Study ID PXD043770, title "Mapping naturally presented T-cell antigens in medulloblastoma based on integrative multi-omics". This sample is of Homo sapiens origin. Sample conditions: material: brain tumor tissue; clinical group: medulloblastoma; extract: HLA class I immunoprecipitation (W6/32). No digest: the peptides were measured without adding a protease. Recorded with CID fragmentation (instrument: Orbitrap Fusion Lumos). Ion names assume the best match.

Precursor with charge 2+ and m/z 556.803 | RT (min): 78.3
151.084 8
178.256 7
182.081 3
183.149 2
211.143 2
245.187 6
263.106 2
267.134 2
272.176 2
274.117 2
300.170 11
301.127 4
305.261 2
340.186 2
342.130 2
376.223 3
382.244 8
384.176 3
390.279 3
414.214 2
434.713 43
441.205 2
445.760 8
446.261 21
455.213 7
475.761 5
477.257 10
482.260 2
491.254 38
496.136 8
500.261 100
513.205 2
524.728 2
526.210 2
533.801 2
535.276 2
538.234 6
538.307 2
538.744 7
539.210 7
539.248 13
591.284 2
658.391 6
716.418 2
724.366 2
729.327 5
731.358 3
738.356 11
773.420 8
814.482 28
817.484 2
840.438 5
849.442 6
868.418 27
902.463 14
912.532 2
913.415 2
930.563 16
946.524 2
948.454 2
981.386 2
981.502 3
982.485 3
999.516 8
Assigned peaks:
183.149  a2
211.143  b2
245.187  y2
301.127  int. YH
340.186  b3
342.130  int. PED
382.244  y3
414.214  int. LYH
434.713  b7++
455.213  b4
491.254  b8++
500.261  y8++
658.391  y5
731.358  b6
773.420  y6
868.418  b7
902.463  y7
981.502  b8
999.516  y8
Candidates, best first:
1) LPEDLYHLI, 99%
Molecular formula: C53H81N11O15 | Calculated mass: 1111.5914 Da | Intensity explained: 55% | Bonds covered: 7 of 8 | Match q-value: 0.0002 | Taxon: Homo sapiens